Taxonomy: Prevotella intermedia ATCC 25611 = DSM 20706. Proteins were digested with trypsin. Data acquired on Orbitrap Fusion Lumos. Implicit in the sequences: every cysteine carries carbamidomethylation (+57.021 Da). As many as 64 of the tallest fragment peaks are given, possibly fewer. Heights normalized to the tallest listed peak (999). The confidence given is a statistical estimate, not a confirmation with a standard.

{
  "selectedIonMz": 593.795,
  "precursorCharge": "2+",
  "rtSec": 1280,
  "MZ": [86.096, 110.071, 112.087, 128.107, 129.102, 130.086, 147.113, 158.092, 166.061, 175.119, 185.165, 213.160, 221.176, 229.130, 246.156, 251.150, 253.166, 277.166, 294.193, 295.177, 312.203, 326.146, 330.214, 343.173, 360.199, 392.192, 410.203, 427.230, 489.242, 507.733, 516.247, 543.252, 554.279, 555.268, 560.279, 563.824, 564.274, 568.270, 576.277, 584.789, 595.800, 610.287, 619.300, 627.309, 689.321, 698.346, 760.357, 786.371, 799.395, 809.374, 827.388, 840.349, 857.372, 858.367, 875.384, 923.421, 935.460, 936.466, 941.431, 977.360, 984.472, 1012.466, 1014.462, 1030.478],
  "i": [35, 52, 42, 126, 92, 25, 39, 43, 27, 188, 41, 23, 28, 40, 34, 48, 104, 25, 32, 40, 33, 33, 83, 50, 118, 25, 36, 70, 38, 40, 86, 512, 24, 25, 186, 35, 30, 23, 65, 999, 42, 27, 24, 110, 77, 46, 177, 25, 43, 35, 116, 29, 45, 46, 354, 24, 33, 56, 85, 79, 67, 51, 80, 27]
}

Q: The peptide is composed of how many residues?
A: 10 residues.

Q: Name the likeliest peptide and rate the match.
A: (+42.01)-LRDAEAENAR - 90%

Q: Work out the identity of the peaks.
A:
m/z 175.119: y1+
m/z 246.156: y2+
m/z 360.199: y3+
m/z 489.242: y4+
m/z 560.279: y5+
m/z 689.321: y6+
m/z 760.357: y7+
m/z 875.384: y8+
m/z 516.247: y9++
m/z 312.203: b2+
m/z 427.230: b3+
m/z 627.309: b5+
m/z 698.346: b6+
m/z 827.388: b7+
m/z 941.431: b8+
m/z 1012.466: b9+
m/z 158.092: y1-NH3+
m/z 229.130: y2-NH3+
m/z 343.173: y3-NH3+
m/z 543.252: y5-NH3+
m/z 857.372: y8-H2O+
m/z 1014.462: y9-NH3+
m/z 507.733: y9-NH3++
m/z 294.193: b2-H2O+
m/z 295.177: b2-NH3+
m/z 410.203: b3-NH3+
m/z 610.287: b5-NH3+
m/z 809.374: b7-H2O+
m/z 923.421: b8-H2O+
m/z 128.107: a1+
m/z 799.395: a7+
m/z 984.472: a9+
m/z 584.789: prec-H2O++
m/z 86.096: L/I immonium
m/z 112.087: R-NH3 immonium
m/z 858.367: y8-H2O+ M+1

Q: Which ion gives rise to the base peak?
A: m/z 584.789 is labelled prec-H2O++, which refers to the whole peptide after loss of water.

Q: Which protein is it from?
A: Major outer membrane protein OmpA (PI172_0587, A0AAD1F6L6), residues 257 to 266; the same sequence is also encoded elsewhere (other genes: 12).